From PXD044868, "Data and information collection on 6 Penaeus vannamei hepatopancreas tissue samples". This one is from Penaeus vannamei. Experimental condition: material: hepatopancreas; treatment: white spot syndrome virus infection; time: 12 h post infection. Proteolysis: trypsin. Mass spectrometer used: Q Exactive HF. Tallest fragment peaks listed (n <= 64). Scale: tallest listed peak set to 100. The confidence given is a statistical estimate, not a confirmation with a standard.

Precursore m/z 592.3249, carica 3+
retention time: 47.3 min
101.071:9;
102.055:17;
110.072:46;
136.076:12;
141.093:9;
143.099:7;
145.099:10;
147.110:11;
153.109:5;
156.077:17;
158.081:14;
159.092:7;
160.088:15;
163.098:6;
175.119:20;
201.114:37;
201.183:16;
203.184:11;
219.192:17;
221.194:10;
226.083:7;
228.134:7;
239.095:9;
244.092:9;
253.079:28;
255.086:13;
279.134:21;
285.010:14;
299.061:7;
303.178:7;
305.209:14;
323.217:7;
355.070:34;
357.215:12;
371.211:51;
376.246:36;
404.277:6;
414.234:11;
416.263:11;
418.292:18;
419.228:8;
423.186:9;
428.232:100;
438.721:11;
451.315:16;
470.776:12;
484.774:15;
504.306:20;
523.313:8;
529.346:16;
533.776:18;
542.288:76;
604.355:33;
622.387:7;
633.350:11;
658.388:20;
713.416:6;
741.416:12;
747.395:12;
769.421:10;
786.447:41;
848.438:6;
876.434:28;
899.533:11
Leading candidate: (+304.21)-AQENELQELLQR
Confidence in the match: 0.60
Other contenders: (+304.21)-AQENEIQELLQR, 0.40
These differ only by I and L, which have the same mass.
Measured neutral mass: 1773.953 Da
Matched peaks for the leading candidate:
mz,ion
101.071,imm(Q)
102.055,imm(E)
175.119,y1
303.178,y2
376.246,b1
416.263,y3
504.306,b2
529.346,y4
633.350,b3
658.388,y5
747.395,b4
769.421,y6-NH3
786.447,y6
848.438,a5
876.434,b5
899.533,y7